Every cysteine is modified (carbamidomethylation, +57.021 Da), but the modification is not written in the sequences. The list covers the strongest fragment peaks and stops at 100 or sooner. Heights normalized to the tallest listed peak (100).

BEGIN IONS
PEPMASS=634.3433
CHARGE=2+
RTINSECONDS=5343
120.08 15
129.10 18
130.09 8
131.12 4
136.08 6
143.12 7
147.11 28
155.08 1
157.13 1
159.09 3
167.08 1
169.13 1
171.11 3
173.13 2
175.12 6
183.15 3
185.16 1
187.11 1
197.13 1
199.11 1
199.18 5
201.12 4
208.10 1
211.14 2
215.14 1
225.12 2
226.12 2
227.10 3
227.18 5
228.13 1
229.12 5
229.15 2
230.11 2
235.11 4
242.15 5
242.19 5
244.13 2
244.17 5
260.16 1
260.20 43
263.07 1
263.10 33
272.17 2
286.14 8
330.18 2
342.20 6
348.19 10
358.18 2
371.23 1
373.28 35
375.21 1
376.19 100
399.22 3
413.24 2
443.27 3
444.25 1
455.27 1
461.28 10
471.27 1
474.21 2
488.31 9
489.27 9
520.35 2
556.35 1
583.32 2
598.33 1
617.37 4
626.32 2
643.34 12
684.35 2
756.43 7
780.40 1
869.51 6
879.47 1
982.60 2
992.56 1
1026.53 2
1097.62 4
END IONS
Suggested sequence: LQFVELYMPK (confident, 99%)
PTMs: none
Calculated mass: 1266.6682 Da
Precursor mass error: +3.0 ppm
Matched intensity: 19%
Backbone bonds with an ion: 5 of 9
Protein: Pyruvate decarboxylase (SEUCBS140593_009276, A0ABP0CTQ1)
Position in protein: 546-555
Observed mass: 1266.672 Da
Residues the ladder does not order: L1-Q2, F3-V4, E5-Y7
Peak annotations:
147.11,y1
244.17,y2
375.21,y3
780.40,y6
1026.53,y8
242.15,b2
129.10,y1-H2O
130.09,y1-NH3
358.18,y3-NH3
225.12,b2-NH3
120.08,immonium F
136.08,immonium Y

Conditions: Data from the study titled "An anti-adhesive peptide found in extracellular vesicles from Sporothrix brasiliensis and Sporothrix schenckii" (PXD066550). Species sampled: Sporothrix sp. Proteins were cut into peptides with trypsin. MS instrument: Orbitrap Exploris 480 | fragmentation: HCD.